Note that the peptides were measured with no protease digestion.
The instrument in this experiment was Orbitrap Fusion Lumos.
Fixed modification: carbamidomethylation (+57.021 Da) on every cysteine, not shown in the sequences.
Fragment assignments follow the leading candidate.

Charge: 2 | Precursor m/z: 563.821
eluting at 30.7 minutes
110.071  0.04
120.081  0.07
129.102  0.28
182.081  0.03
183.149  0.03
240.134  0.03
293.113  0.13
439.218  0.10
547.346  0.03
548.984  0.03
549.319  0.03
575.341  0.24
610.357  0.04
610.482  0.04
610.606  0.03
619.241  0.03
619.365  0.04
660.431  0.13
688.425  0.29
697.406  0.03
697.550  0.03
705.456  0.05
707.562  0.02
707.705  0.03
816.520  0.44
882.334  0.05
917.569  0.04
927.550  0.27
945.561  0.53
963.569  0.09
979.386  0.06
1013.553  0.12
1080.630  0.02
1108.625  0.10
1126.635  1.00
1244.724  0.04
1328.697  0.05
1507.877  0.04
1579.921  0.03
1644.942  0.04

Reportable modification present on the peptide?
No, nothing to report.

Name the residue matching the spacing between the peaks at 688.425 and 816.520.
Difference 128.095, in line with lysine (K) (residue mass 128.095).

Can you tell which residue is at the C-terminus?
Y, that is, tyrosine.

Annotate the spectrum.
182.081 y_1
439.218 y_3
1013.553 y_8
575.341 b_5
688.425 b_6
816.520 b_7
945.561 b_8
293.113 y_2-H2O
927.550 b_8-H2O
183.149 a_2
547.346 a_5
660.431 a_6
917.569 a_8
1126.635 precursor
110.071 immonium H

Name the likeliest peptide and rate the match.
LPRAHIKEY
Conf.: confident, 99%

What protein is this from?
C-C motif chemokine 5 (CCL5, P13501, Homo sapiens), residues 42 to 50.

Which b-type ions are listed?
b5, b6, b7 and b8.

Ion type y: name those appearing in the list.
y1, y3 and y8.

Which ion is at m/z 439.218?
For m/z 439.218, the assignment is y_3: the last 3 residues (KEY), charge 1+.